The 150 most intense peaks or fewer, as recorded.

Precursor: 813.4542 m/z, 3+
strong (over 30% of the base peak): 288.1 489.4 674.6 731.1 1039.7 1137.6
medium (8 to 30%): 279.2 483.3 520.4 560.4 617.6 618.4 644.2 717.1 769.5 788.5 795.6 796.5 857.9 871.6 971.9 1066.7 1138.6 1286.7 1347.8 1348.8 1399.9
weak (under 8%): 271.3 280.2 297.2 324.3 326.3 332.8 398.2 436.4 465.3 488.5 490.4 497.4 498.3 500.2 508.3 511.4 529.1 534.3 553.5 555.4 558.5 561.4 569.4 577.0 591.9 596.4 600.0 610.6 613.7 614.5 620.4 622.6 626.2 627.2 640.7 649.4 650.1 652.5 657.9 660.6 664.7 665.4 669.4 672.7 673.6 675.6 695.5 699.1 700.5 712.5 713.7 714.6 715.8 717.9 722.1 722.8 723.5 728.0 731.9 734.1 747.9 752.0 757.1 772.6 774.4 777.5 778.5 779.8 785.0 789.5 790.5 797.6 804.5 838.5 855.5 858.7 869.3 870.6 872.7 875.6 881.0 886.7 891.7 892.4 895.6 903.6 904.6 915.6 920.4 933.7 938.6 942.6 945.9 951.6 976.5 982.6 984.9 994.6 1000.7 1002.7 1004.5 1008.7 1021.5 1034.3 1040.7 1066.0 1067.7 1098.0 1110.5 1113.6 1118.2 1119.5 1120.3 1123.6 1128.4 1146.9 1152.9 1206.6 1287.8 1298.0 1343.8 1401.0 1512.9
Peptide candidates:
* GVQLVLDAVLDYLPAPTD[Carbamidomethyl]VAAIK (65%)
Neutral mass: 2437.341 Da
Ion assignments: 774.4 (y7); 871.6 (y8 +P); 942.6 (y9 +A); 1039.7 (y10 +P); 520.4 (y10++); 577.0 (y11++ +L); 772.6 (y14++ +LDY); 857.9 (y16++ +AV); 971.9 (y18++ +LD); 497.4 (b5); 895.6 (b9); 1008.7 (b10 +L); 1123.6 (b11 +D); 1286.7 (b12 +Y); 644.2 (b12++); 1399.9 (b13 +L); 700.5 (b13++); 483.3 (y5-H2O); 778.5 (b8-H2O); 1137.6 (b22-H2O++); 498.3 (b5 13C); 872.7 (y8 13C); 1040.7 (y10 13C); 1287.8 (b12 13C); 1401.0 (b13 13C)

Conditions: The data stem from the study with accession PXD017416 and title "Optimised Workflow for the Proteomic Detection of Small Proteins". The biological material was derived from Bacillus subtilis subsp. subtilis str. 168. Conditions of this sample: strain: 168 trp+; material: cells; extract: trypsin digest; method: LTQ Orbitrap Elite, CID. Protease: trypsin. Precursor fragmentation: CID. MS2 resolution: low (0.5 m/z tolerance).